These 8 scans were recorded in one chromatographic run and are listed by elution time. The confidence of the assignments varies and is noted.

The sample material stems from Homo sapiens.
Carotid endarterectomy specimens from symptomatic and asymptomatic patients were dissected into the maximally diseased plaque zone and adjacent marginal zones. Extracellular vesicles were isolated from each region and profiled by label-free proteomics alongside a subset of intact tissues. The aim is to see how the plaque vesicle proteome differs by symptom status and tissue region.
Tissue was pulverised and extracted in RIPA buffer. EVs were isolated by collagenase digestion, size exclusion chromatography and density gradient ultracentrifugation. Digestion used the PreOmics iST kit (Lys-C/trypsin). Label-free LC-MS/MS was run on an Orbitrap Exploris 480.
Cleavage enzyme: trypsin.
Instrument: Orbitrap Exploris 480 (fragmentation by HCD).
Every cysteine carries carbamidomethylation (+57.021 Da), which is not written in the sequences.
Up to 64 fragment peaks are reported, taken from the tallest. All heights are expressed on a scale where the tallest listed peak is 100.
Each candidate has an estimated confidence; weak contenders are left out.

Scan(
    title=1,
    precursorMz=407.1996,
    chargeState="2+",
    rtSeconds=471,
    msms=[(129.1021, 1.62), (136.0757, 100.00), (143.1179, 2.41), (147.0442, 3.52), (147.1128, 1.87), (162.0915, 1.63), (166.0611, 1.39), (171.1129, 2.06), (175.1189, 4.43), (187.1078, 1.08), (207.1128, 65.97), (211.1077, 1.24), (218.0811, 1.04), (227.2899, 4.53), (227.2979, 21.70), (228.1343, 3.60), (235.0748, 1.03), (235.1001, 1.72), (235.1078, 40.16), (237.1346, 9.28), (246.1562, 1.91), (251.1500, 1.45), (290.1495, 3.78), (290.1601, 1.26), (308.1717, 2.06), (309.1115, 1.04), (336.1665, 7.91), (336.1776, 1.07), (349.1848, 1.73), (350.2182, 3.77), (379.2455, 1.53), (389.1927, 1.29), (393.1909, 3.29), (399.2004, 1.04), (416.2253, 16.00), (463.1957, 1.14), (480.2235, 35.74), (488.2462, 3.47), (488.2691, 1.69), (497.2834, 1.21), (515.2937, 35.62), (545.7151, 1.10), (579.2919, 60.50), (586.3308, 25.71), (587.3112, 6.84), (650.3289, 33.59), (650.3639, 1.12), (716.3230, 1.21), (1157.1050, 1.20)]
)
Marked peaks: Y immonium 136.0757, AV-CO internal 143.1179, AV internal 171.1129, y(1) 175.1189, VS internal 187.1078, a(2) 207.1128, SM[Oxidation] internal 235.0748, b(2) 235.1078, y(2) 246.1562, y(5)²⁺ 290.1495, y(3) 393.1909, y(4)-CH4SO 416.2253, y(4)-NH3 463.1957, y(4) 480.2235, y(5)-CH4SO 515.2937, y(5) 579.2919, y(6)-CH4SO 586.3308, y(6) 650.3289
Best match: YAVSM[Oxidation]AR
Certainty: 0.99
Formula: C34H56N10O11S
Protein match: Plastin-3 (PLS3, P13797)
Taxon: Homo sapiens

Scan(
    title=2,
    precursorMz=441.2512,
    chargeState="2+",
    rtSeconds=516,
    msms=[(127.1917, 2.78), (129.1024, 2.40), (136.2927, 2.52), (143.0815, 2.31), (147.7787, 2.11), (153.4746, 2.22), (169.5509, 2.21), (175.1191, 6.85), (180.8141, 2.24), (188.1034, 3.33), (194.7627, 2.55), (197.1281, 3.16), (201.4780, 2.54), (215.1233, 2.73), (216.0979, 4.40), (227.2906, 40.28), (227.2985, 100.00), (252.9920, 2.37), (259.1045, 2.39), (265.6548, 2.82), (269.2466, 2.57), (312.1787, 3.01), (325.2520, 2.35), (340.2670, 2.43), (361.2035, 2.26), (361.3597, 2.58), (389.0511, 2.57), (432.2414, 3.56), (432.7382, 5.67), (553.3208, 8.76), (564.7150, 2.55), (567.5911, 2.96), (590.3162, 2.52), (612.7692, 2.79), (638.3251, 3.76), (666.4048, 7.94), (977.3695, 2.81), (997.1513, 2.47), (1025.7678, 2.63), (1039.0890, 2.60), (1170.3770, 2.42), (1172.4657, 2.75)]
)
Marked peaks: y(1) 175.1191, a(2) 188.1034, b(2) 216.0979, y(2) 312.1787, precursor-H2O²⁺ 432.2414, precursor-NH3²⁺ 432.7382, y(4) 553.3208, y(5) 666.4048
Best match: NTLQLHR
Certainty: 0.35

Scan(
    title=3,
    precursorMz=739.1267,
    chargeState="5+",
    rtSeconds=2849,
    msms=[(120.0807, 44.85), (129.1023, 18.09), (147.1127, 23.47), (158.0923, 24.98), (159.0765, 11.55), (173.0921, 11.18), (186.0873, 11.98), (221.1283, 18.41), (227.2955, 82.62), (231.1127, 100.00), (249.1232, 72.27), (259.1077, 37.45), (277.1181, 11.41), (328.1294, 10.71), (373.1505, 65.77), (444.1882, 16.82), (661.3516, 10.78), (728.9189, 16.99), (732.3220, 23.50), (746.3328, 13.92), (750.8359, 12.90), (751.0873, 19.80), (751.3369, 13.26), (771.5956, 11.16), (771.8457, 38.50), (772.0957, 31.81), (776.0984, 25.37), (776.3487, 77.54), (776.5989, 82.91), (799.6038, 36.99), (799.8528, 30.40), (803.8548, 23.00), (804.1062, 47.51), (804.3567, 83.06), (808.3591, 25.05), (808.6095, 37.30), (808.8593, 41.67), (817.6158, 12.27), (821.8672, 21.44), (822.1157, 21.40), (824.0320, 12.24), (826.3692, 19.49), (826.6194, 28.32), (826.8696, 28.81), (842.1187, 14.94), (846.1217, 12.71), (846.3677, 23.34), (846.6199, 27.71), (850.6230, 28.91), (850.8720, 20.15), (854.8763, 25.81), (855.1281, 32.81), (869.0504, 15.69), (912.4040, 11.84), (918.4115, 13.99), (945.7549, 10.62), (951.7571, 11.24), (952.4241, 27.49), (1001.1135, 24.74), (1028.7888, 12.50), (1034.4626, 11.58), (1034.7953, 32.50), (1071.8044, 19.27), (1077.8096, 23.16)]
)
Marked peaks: -
Best match: no peptide assigned

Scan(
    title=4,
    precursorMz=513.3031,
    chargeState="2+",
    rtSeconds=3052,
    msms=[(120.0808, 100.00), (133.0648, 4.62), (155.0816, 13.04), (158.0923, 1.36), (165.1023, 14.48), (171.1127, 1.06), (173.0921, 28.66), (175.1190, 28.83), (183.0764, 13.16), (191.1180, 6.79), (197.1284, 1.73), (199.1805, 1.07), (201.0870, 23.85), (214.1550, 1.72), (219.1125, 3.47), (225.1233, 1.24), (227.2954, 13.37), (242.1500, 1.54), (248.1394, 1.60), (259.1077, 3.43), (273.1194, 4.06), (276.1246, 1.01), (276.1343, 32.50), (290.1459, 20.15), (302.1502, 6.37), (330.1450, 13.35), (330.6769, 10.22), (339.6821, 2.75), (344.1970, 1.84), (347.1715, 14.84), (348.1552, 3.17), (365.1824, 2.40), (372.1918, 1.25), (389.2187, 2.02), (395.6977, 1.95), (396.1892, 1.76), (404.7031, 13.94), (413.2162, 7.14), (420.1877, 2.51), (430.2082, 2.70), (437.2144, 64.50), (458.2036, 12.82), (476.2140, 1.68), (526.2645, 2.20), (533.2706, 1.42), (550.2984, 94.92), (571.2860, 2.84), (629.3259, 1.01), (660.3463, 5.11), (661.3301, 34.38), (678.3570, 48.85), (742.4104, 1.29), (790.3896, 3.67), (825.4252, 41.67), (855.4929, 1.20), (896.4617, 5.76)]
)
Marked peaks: y(1)-NH3 158.0923, b(2) 171.1127, y(1) 175.1190, y(5) 629.3259, y(6) 742.4104, y(7) 855.4929
Best match: AVLLDLEPR
Certainty: 0.45
Looks chimeric with: EAFQLFDR [z=2] - b(2) 201.0870, y(2) 290.1459, b(3) 348.1552, y(3) 437.2144, b(4) 476.2140, y(4) 550.2984, y(5) 678.3570, y(6) 825.4252, y(7) 896.4617

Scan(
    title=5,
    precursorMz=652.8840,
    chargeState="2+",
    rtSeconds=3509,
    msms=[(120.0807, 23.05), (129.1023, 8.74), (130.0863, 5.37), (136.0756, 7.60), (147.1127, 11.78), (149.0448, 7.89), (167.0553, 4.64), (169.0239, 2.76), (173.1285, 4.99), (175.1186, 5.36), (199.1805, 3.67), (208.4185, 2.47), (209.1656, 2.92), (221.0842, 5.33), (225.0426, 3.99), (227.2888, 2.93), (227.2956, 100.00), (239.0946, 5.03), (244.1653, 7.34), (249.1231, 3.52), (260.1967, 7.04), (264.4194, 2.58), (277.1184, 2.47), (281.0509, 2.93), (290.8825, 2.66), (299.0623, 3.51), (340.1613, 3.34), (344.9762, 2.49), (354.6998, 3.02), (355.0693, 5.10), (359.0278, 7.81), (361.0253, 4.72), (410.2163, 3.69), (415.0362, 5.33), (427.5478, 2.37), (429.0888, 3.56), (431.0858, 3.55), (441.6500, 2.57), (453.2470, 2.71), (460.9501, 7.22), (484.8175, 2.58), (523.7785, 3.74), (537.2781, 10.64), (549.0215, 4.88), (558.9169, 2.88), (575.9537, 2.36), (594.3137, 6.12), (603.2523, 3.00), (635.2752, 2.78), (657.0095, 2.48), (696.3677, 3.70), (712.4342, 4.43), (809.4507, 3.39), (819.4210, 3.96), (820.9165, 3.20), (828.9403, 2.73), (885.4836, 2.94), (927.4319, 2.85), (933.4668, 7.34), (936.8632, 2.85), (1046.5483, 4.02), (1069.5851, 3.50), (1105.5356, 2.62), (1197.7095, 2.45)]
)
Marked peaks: -
Best match: none found

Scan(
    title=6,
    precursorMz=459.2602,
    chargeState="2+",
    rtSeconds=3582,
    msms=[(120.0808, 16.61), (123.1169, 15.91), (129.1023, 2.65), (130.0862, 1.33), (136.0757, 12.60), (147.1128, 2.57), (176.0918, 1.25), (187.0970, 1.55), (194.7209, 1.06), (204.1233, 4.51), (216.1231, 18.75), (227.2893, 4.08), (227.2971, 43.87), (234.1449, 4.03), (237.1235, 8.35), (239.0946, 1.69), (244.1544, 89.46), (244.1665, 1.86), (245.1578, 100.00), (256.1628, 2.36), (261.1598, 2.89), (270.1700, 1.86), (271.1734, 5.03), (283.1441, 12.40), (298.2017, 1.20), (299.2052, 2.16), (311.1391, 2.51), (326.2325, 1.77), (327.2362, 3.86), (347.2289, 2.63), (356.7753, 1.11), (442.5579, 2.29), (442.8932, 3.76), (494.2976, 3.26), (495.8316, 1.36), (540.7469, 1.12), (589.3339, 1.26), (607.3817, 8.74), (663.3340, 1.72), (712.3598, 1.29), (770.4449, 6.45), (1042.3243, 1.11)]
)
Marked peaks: F immonium 120.0808, y(1)-H2O 129.1023, y(1)-NH3 130.0862, Y immonium 136.0757, y(1) 147.1128, y(2) 234.1449, a(2) 283.1441, b(2) 311.1391, y(3) 347.2289, y(4) 494.2976, y(5) 607.3817, y(6) 770.4449
Best match: FYLFLSK
Certainty: 0.99
Formula: C48H68N8O10
Protein match: Spectrin alpha chain, erythrocytic 1 (SPTA1, P02549)
Taxon: Homo sapiens

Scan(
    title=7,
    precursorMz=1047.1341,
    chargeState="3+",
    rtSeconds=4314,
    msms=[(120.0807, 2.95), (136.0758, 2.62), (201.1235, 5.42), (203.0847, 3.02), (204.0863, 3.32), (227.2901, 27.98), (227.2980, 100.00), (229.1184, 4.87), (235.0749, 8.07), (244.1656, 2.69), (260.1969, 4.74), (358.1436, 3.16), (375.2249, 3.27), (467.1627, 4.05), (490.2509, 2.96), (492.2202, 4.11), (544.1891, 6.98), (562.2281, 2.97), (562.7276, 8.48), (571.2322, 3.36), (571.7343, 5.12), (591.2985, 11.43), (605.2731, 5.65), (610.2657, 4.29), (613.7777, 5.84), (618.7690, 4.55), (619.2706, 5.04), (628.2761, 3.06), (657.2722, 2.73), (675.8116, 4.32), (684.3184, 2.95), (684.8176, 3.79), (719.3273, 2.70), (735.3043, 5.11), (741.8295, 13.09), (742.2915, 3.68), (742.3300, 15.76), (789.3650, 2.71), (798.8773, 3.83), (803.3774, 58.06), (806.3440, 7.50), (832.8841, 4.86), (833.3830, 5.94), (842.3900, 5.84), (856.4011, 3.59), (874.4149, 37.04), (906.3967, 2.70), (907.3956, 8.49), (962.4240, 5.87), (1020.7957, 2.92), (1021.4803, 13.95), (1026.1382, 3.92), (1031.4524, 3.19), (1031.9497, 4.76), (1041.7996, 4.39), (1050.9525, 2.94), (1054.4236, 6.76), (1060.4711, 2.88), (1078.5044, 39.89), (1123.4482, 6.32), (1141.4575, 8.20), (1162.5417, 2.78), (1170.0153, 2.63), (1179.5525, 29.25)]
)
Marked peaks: F immonium 120.0807, Y immonium 136.0758, SI internal 201.1235, LD internal 229.1184, M[Oxidation]S internal 235.0749, y(2) 260.1969, y(3) 375.2249, SM[Oxidation]MT internal 467.1627, y(4) 490.2509, b(4) 492.2202, PDTDD internal 544.1891, b(10)-H2O²⁺ 562.2281, b(10)²⁺ 571.2322, y(5) 591.2985, b(11)-H2O²⁺ 618.7690, b(11)-H2O²⁺ 13C 619.2706, PDTDDL internal 657.2722, b(12)²⁺ 684.3184, b(12)²⁺ 13C 684.8176, b(6) 735.3043, b(13)²⁺ 741.8295, b(13)²⁺ 13C 742.3300, b(14)-H2O²⁺ 789.3650, y(7) 803.3774, b(7) 806.3440, b(15)-H2O²⁺ 832.8841, b(15)-H2O²⁺ 13C 833.3830, y(8)-H2O 856.4011, y(8) 874.4149, b(16)-H2O²⁺ 906.3967, b(8) 907.3956, y(9) 1021.4803, b(18)²⁺ 1031.4524, b(18)²⁺ 13C 1031.9497, b(19)-H2O²⁺ 1050.9525, b(9) 1054.4236, y(10) 1078.5044, b(10)-H2O 1123.4482, b(10) 1141.4575, y(11) 1179.5525
Best match: YRGDQDATM[Oxidation]SILDISM[Oxidation]MTGFAPDTDDLK
Certainty: 0.70
Close rivals: YRGDQDATM[Oxidation]SILDISMM[Oxidation]TGFAPDTDDLK (confidence 0.30)
Too few site-determining ions to place the modification firmly.
Protein match: Complement C3 (C3, P01024)
Taxon: Homo sapiens

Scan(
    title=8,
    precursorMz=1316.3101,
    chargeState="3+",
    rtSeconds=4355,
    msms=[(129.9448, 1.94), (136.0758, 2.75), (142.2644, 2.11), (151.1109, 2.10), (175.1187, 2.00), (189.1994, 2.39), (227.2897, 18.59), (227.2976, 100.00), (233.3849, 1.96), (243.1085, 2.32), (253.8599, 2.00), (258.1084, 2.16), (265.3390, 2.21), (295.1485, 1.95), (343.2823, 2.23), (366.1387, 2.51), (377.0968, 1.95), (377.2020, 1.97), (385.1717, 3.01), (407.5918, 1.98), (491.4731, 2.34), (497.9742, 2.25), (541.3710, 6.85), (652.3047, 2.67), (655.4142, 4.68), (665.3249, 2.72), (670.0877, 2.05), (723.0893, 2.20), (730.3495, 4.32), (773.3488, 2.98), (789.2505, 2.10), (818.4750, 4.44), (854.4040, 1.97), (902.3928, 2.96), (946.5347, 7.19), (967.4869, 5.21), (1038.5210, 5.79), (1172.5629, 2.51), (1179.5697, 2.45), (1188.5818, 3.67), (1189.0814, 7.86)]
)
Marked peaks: Y immonium 136.0758, PTAD internal 385.1717, y(5) 541.3710, b(7) 652.3047, y(6) 655.4142, b(13)²⁺ 665.3249, y(7) 818.4750, b(9) 854.4040, y(8) 946.5347, b(10) 967.4869, b(11) 1038.5210, b(22)²⁺ 1172.5629, y(21)-H2O²⁺ 1179.5697, y(21)²⁺ 1188.5818, y(21)²⁺ 13C 1189.0814
Best match: GGASEHITTLAYQELPTADLM[Oxidation]QEWGDAVQYNPAIIK
Certainty: 0.90
Formula: C175H268N44O58S
Protein match: Complement component C8 beta chain (C8B, P07358)
Taxon: Homo sapiens